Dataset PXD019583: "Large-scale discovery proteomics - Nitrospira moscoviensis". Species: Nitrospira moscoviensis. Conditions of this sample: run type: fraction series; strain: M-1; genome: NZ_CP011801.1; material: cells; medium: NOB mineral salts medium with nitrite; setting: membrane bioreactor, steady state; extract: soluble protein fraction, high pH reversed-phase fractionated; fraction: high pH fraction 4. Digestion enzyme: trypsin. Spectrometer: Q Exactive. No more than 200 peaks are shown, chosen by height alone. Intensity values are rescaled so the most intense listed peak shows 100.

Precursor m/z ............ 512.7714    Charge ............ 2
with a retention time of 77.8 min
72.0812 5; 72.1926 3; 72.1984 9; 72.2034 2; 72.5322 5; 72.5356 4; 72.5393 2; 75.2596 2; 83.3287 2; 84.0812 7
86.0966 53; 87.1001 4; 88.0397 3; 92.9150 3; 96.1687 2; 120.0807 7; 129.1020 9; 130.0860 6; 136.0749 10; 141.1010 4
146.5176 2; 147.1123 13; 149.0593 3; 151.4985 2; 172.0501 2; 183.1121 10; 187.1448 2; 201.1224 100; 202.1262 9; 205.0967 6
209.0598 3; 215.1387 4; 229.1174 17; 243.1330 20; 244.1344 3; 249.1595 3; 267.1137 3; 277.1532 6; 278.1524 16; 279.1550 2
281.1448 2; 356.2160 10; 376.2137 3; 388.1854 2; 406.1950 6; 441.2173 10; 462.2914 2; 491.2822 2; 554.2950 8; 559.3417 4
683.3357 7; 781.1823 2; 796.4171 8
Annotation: 84.0812 (imm(K-17)), 86.0966 (imm(L/I)), 87.1001 (imm(L/I) M+1), 88.0397 (a(1)), 129.1020 (y(1)-18), 130.0860 (y(1)-17), 136.0749 (imm(Y)), 147.1123 (y(1)), 201.1224 (a(2)), 202.1262 (a(2) M+1), 215.1387 (int(LE-28)), 229.1174 (b(2)), 243.1330 (int(LE)), 244.1344 (int(LE) M+1), 249.1595 (int(LY-28)), 277.1532 (int(LY)), 278.1524 (y(2)), 279.1550 (y(2) M+1), 356.2160 (int(LLE)), 388.1854 (int(ELY-18)), 406.1950 (int(ELY)), 441.2173 (y(3)), 554.2950 (y(4)), 683.3357 (y(5)), 796.4171 (y(6))
Candidates: {"DLLELYMK": "99%"}
Modified residues: none
Elemental formula: C47H77N9O14S
Calculated mass: 1023.5311 Da
Precursor mass error: -2.8 ppm
Backbone bonds with an ion: 6 of 7
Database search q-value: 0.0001
From protein: Glutamyl-tRNA(Gln) amidotransferase subunit A (gatA, A0A0K2GG32)
Residues: 339-346
Protein's organism: Nitrospira moscoviensis
Precursor neutral mass: 1023.528 Da
Order not shown by the fragments: D1-L2